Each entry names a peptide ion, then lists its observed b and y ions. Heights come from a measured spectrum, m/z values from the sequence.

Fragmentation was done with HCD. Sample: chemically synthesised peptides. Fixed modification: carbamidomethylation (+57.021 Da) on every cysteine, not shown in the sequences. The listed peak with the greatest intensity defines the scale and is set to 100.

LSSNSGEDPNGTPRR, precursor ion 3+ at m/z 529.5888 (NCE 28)
1) 175.119 : 1 y1
2) 201.123 : 17 b2
3) 288.155 : 1 b3
4) 350.696 : 1 y6^2
5) 399.222 : 62 y7^2
6) 402.198 : 1 b4
7) 428.273 : 1 y3
8) 456.736 : 8 y8^2
9) 489.230 : 2 b5
10) 521.257 : 6 y9^2
11) 549.768 : 32 y10^2
12) 593.284 : 38 y11^2
13) 650.305 : 27 y12^2
14) 693.821 : 100 y13^2
15) 737.337 : 63 y14^2
16) 790.321 : 1 b8
17) 797.438 : 7 y7

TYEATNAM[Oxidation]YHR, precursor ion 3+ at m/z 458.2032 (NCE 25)
1) 175.119 : 12 y1
2) 238.124 : 13 y3^2
3) 265.118 : 33 b2
4) 312.178 : 7 y2
5) 347.160 : 3 y5^2
6) 394.161 : 6 b3
7) 404.182 : 8 y6^2
8) 454.706 : 24 y7^2
9) 475.241 : 10 y3
10) 490.224 : 37 y8^2
11) 554.746 : 100 y9^2
12) 622.277 : 9 y4
13) 636.277 : 17 y10^2
14) 693.314 : 7 y5
15) 807.357 : 8 y6
16) 908.404 : 5 y7

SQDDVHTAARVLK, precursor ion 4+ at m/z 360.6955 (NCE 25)
1) 147.113 : 64 y1
2) 216.098 : 30 b2
3) 299.187 : 43 y8^3
4) 329.224 : 14 y6^2
5) 331.125 : 7 b3
6) 332.210 : 54 y9^3
7) 370.552 : 28 y10^3
8) 379.748 : 67 y7^2
9) 408.895 : 100 y11^3
10) 446.152 : 6 b4
11) 448.277 : 92 y8^2
12) 497.811 : 29 y9^2
13) 555.325 : 15 y10^2
14) 586.404 : 17 y5
15) 657.441 : 19 y6
16) 758.488 : 29 y7

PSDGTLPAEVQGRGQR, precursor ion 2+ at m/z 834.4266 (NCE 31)
1) 175.119 : 6 y1
2) 185.092 : 1 b2
3) 300.119 : 3 b3
4) 303.178 : 1 y2
5) 357.140 : 2 b4
6) 360.199 : 4 y3
7) 458.188 : 3 b5
8) 549.294 : 12 y10^2
9) 571.272 : 5 b6
10) 573.322 : 2 y5
11) 605.836 : 4 y11^2
12) 656.360 : 2 y12^2
13) 684.871 : 100 y13^2
14) 701.380 : 1 y6
15) 739.362 : 1 b8
16) 742.384 : 7 y14^2
17) 747.371 : 1 b15^2
18) 785.900 : 4 y15^2
19) 800.449 : 4 y7
20) 868.405 : 1 b9
21) 929.491 : 1 y8
22) 1000.528 : 1 y9
23) 1097.581 : 14 y10
24) 1210.665 : 1 y11
25) 1308.654 : 1 b13
26) 1493.734 : 3 b15

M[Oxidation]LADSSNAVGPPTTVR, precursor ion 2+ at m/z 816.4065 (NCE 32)
1) 175.119 : 8 y1
2) 261.127 : 31 b2
3) 274.187 : 2 y2
4) 332.164 : 22 b3
5) 375.235 : 4 y3
6) 447.191 : 10 b4
7) 476.283 : 2 y4
8) 534.223 : 4 b5
9) 573.336 : 5 y5
10) 621.255 : 1 b6
11) 670.388 : 38 y6
12) 727.410 : 100 y7
13) 735.298 : 2 b7
14) 806.335 : 8 b8
15) 826.478 : 35 y8
16) 897.515 : 18 y9
17) 905.403 : 1 b9
18) 1011.558 : 17 y10
19) 1098.590 : 18 y11
20) 1185.622 : 19 y12
21) 1300.649 : 29 y13
22) 1371.686 : 24 y14
23) 1484.770 : 1 y15

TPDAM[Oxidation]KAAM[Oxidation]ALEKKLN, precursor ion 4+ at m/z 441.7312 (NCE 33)
1) 133.061 : 61 y1
2) 199.108 : 17 b2
3) 246.145 : 26 y2
4) 251.671 : 4 y4^2
5) 314.135 : 8 b3
6) 316.192 : 2 y5^2
7) 368.874 : 4 y10^3
8) 372.734 : 16 y6^2
9) 374.240 : 35 y3
10) 385.172 : 11 b4
11) 401.692 : 10 b8^2
12) 408.253 : 16 y7^2
13) 411.573 : 3 y11^3
14) 460.584 : 8 y12^3
15) 475.210 : 4 b9^2
16) 481.771 : 21 y8^2
17) 484.263 : 26 y13^3
18) 502.335 : 46 y4
19) 510.728 : 3 b10^2
20) 517.289 : 41 y9^2
21) 522.606 : 44 y14^3
22) 552.808 : 35 y10^2
23) 554.957 : 100 y15^3
24) 616.855 : 23 y11^2
25) 631.377 : 54 y5
26) 690.373 : 8 y12^2
27) 725.891 : 11 y13^2
28) 744.461 : 18 y6
29) 783.405 : 14 y14^2
30) 815.499 : 18 y7
31) 1033.571 : 5 y9
32) 1104.608 : 4 y10

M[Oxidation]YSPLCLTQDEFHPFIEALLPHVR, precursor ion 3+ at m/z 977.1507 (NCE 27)
1) 175.119 : 3 y1
2) 274.187 : 1 y2
3) 311.106 : 69 b2
4) 398.138 : 49 b3
5) 495.191 : 1 b4
6) 508.299 : 17 y4
7) 608.275 : 5 b5
8) 621.383 : 5 y5
9) 646.380 : 5 y11^2
10) 714.909 : 3 y12^2
11) 734.467 : 2 y6
12) 768.305 : 3 b6
13) 788.443 : 3 y13^2
14) 805.504 : 5 y7
15) 819.850 : 3 b13^2
16) 852.965 : 5 y14^2
17) 881.390 : 3 b7
18) 910.478 : 8 y15^2
19) 934.547 : 6 y8
20) 974.507 : 8 y16^2
21) 982.437 : 1 b8
22) 1025.031 : 26 y17^2
23) 1047.631 : 2 y9
24) 1081.573 : 19 y18^2
25) 1161.589 : 30 y19^2
26) 1194.699 : 1 y10
27) 1218.131 : 7 y20^2
28) 1266.657 : 100 y21^2
29) 1291.752 : 22 y11
30) 1310.173 : 32 y22^2
31) 1391.705 : 2 y23^2
32) 1428.811 : 3 y12
33) 1575.879 : 1 y13
34) 1704.922 : 2 y14

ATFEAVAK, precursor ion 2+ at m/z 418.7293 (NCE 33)
1) 147.113 : 100 y1
2) 173.092 : 39 b2
3) 218.150 : 35 y2
4) 317.218 : 21 y3
5) 383.211 : 9 y7^2
6) 388.255 : 40 y4
7) 517.298 : 54 y5
8) 664.366 : 72 y6
9) 765.414 : 13 y7

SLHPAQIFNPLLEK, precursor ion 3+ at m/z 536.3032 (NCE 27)
1) 147.113 : 4 y1
2) 201.123 : 1 b2
3) 253.640 : 1 b5^2
4) 276.155 : 7 y2
5) 300.192 : 25 y5^2
6) 317.669 : 26 b6^2
7) 338.182 : 19 b3
8) 357.213 : 5 y6^2
9) 374.211 : 13 b7^2
10) 389.239 : 14 y3
11) 430.747 : 5 y7^2
12) 435.235 : 1 b4
13) 447.745 : 8 b8^2
14) 487.289 : 1 y8^2
15) 502.324 : 7 y4
16) 504.767 : 4 b9^2
17) 506.272 : 11 b5
18) 553.293 : 2 b10^2
19) 599.376 : 100 y5
20) 609.835 : 1 b11^2
21) 634.331 : 98 b6
22) 666.377 : 1 b12^2
23) 703.893 : 1 y12^2
24) 713.419 : 78 y6
25) 747.415 : 97 b7
26) 860.488 : 44 y7
27) 894.483 : 13 b8
28) 973.572 : 9 y8
29) 1008.526 : 7 b9

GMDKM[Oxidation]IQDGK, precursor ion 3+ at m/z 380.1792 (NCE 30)
1) 147.113 : 26 y1
2) 189.069 : 15 b2
3) 204.134 : 100 y2
4) 319.161 : 45 y3
5) 418.221 : 14 y7^2
6) 432.191 : 5 b4
7) 447.220 : 20 y4
8) 475.734 : 35 y8^2
9) 560.304 : 27 y5
10) 579.227 : 5 b5
11) 707.339 : 29 y6